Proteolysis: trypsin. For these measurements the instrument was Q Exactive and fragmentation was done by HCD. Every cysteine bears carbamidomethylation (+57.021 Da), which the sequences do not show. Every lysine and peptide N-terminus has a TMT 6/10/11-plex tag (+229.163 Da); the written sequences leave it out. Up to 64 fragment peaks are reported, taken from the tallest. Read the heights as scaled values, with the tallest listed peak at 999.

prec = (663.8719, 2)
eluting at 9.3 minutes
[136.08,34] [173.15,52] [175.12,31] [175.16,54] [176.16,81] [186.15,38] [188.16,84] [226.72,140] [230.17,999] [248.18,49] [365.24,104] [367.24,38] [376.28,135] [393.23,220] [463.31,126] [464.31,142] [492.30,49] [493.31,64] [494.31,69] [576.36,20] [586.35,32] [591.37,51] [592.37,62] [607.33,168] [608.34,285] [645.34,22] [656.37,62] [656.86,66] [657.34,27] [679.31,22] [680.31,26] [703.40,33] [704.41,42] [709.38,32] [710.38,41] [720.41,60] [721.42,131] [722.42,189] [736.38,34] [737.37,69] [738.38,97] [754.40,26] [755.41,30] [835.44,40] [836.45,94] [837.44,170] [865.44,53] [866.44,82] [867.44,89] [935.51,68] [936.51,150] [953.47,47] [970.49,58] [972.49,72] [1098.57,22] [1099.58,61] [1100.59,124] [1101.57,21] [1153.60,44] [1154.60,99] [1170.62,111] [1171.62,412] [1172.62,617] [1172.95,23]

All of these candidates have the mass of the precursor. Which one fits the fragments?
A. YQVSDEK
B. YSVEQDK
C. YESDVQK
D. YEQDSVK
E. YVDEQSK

Option E, YVDEQSK.

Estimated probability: 99%
Fragment annotation: 136.08 (imm. Y) | 230.17 (intact tag) | 365.24 (a1) | 376.28 (y1) | 393.23 (b1) | 463.31 (y2) | 464.31 (a2) | 492.30 (b2) | 591.37 (y3) | 607.33 (b3) | 720.41 (y4) | 736.38 (b4) | 835.44 (y5)